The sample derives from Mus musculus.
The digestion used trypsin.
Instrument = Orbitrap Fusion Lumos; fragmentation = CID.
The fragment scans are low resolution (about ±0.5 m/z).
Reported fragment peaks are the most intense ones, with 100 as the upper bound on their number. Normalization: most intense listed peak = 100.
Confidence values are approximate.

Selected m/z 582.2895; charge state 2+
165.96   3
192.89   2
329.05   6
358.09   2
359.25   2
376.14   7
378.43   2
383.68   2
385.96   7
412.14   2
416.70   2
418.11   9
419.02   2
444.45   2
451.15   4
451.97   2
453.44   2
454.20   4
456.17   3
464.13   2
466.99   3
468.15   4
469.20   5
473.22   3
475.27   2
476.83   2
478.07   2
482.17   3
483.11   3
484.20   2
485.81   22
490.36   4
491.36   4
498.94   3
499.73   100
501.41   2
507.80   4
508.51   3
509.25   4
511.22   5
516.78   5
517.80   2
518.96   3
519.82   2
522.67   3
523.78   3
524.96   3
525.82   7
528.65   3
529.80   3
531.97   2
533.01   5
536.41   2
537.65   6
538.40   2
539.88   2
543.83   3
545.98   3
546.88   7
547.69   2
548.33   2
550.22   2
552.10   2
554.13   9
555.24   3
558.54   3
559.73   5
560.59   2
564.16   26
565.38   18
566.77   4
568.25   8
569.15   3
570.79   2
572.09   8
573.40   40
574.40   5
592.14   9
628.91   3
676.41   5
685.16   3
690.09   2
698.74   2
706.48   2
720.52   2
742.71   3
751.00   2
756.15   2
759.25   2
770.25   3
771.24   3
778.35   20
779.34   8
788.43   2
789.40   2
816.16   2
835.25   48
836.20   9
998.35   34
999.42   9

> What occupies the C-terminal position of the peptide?
F (phenylalanine).

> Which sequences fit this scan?
[TMT6plex]-QSFWGYF 0.90

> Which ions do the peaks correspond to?
y1 = 165.96, y2 = 329.05, b1 = 358.09, y3 = 385.96, y4-H2O = 554.13, y4-H2O 13C = 555.24, a3 = 564.16, y4 = 572.09, prec-H2O++ = 573.40, b3 = 592.14, b4 = 778.35, b4 13C = 779.34, b5 = 835.25, b5 13C = 836.20, b6 = 998.35, b6 13C = 999.42

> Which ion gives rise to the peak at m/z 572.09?
mz=572.09; ion=y4; description=the last 4 residues (WGYF), charge 1+

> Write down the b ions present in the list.
b1, b3, b4, b5 and b6.